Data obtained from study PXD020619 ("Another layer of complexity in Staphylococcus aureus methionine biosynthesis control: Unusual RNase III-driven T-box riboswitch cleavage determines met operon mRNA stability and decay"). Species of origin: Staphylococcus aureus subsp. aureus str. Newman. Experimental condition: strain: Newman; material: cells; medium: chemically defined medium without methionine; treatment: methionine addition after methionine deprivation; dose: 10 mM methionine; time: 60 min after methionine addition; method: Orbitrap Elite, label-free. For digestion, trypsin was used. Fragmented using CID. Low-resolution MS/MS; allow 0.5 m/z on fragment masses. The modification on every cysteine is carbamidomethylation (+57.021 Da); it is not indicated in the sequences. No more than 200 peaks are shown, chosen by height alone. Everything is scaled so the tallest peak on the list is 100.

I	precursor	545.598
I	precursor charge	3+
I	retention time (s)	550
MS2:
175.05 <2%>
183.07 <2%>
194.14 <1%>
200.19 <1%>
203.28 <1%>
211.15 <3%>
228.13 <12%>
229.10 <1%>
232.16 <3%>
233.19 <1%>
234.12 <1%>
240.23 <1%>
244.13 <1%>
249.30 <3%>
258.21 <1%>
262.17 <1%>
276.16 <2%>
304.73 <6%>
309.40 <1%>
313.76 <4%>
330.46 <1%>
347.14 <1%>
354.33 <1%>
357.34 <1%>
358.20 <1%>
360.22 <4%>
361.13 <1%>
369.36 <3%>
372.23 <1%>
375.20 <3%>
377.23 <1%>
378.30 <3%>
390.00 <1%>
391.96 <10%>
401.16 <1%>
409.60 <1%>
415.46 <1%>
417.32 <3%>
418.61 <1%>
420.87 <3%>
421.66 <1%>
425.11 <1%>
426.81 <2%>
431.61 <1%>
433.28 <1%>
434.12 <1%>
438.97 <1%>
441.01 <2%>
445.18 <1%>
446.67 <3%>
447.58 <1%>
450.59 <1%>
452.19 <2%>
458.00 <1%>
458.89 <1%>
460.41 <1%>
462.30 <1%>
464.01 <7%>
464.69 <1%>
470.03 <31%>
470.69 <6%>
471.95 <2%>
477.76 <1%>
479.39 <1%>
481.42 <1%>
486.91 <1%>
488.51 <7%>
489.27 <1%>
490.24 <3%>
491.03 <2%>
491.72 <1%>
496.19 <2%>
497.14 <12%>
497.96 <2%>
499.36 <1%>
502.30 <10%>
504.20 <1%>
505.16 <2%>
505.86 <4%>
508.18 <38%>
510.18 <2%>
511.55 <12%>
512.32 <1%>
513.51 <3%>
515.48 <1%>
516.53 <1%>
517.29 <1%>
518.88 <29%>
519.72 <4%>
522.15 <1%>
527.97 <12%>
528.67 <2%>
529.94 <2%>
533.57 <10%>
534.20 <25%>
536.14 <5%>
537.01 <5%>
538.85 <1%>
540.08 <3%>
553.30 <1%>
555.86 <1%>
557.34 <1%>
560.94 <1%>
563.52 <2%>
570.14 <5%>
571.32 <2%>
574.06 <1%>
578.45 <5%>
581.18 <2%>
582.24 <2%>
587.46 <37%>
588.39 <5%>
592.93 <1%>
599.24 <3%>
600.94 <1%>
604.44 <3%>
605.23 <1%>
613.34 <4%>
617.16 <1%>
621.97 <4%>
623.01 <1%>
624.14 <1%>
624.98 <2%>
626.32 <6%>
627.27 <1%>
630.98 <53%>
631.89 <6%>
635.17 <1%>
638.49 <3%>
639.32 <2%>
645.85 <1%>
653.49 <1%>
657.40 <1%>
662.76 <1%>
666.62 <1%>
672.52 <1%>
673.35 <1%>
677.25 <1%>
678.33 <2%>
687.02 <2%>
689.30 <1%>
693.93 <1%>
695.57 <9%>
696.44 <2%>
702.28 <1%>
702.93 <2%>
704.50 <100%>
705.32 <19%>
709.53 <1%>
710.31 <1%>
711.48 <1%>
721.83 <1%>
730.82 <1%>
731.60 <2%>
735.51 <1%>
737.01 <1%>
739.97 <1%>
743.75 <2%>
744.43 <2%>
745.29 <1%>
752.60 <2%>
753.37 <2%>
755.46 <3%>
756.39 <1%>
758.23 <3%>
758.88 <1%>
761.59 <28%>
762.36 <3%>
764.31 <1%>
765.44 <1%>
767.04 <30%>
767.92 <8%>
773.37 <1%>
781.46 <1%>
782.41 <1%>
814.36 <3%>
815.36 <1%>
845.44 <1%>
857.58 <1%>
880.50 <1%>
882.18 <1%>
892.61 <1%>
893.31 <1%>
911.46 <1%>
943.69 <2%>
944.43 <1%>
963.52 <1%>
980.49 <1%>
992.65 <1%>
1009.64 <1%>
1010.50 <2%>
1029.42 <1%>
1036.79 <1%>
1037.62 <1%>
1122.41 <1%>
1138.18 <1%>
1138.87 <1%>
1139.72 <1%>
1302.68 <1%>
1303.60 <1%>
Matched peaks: y2 (232.16), y3 (360.22), y4 (497.14), y5 (626.32), y6 (755.46), y7^2 (446.67), y8^2 (490.24), y9^2 (518.88), y10^2 (587.46), y10^3 (391.96), y11^2 (630.98), y12^2 (704.50), y12^3 (470.03), y13^2 (761.59), y13^3 (508.18), b2 (228.13), b3 (375.20), b5 (599.24), y12-H2O^2 (695.57), b2-NH3 (211.15), y3 M+1 (361.13), y4 M+1 (497.96), y5 M+1 (627.27), y6 M+1 (756.39)
Putative peptide: LNFSHGSHEEHKGR, probability 0.99
Share of listed intensity explained: 50%
Bonds covered: 12 of 13
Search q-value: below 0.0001
Stretches of unproven order: G13-R14